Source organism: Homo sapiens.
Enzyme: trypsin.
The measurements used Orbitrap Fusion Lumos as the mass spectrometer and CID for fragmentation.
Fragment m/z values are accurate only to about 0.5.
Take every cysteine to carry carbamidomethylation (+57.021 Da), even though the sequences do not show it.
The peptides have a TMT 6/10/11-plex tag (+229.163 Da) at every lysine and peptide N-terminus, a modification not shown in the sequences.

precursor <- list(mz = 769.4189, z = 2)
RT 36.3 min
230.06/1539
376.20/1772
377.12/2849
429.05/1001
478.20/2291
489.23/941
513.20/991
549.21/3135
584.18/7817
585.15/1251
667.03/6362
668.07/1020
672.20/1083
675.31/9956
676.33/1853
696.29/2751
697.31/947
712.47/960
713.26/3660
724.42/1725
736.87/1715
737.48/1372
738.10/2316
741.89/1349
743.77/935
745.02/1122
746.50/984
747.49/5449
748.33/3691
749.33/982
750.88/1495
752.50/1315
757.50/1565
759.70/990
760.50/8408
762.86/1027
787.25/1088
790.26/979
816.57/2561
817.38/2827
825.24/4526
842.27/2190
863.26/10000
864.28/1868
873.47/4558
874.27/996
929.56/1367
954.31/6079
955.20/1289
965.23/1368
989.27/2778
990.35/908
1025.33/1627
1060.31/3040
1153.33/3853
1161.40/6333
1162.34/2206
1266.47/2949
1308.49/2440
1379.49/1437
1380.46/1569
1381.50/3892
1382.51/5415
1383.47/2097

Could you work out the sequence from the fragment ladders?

The precursor is at m/z 769.4189, its charge is 2+, and its neutral mass is 1536.823 Da.

y ions read from the C-terminal end; the starting point is water plus a proton (19.018):
y(n) 513.20: +494.18 = possibly H + K(+229.16) (order not shown)
y(n) 584.18: +70.98 = A
y(n) 713.26: +129.08 = E
y(n) 842.27: +129.01 = E
y(n) 989.27: +147.00 = F
y(n) 1060.31: +71.04 = A
y(n) 1161.40: +101.09 = T
From the last y ion up to MH+: 376.43 = F with the terminal +229.16

b ladder as read from the N-terminus, with a proton (1.007) as the base:
b1 377.12: +376.11 = F with the terminal +229.16
b2 478.20: +101.08 = T
b3 549.21: +71.01 = A
b4 696.29: +147.08 = F
b5 825.24: +128.95 = E
b6 954.31: +129.07 = E
b7 1025.33: +71.02 = A
b8 1153.33: +128.00 = Q
b9 1266.47: +113.14 = L/I
From the last b ion up to MH+ less water: 253.35 = possibly P + R (order not shown)

Putting the steps together: FTAFEEAQL[253.35 Da]. This is not a full sequence. Any L could be I.

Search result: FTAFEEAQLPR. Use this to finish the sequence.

- PR: calculated 253.154, observed 253.35
Peptide mass: 1536.814 Da (calculated).

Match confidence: near certain
Peaks accounted for: 377.12 [b1], 478.20 [b2], 513.20 [y4], 549.21 [b3], 584.18 [y5], 585.15 [y5 13C], 696.29 [b4], 697.31 [b4 13C], 713.26 [y6], 760.50 [precursor-H2O++], 825.24 [b5], 842.27 [y7], 954.31 [b6], 955.20 [b6 13C], 989.27 [y8], 990.35 [y8 13C], 1025.33 [b7], 1060.31 [y9], 1153.33 [b8], 1161.40 [y10], 1162.34 [y10 13C], 1266.47 [b9]